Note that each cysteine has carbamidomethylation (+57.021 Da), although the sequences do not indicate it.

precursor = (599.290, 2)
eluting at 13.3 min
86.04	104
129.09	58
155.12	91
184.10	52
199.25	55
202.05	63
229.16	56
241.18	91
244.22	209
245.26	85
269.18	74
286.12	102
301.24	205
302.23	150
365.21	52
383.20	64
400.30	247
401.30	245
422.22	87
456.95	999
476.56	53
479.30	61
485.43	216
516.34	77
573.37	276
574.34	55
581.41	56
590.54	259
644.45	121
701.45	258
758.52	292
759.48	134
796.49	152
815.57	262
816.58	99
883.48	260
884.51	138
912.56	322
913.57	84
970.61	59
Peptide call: GGGGGPGGGAGGGLNR
Estimated confidence: 0.99
Molecular formula: C46H76N20O18; Theoretical neutral mass: 1196.5646 Da; Share of listed intensity explained: 68%; Bonds covered: 9 of 15; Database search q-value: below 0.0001; Source protein: ATP-dependent metallopeptidase HflB subfamily protein (TGME49_202630, S8F993); Protein positions: 605-620; Observed mass: 1196.565 Da
Ion assignments:
y11++ 456.95
y11 912.56
y9 758.52
y6 573.37
y10 815.57
precursor-H2O++ 590.54
y8 701.45
y12++ 485.43
b13 796.49
y9 isotope 759.48
y7 644.45
immonium L/I 86.04
b5 286.12
y10 isotope 816.58
b3-NH3 155.12
b7-H2O 422.22
y11 isotope 913.57
y5 516.34
b5-NH3 269.18
b6 383.20
b8-H2O 479.30
b4 229.16
y6 isotope 574.34
b6-H2O 365.21

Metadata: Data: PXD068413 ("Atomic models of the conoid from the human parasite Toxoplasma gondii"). The analysed material came from Toxoplasma gondii. Peptides were generated by digestion with trypsin. The mass spectrometer was Orbitrap Eclipse. The fragment scans are low resolution (about ±0.5 m/z).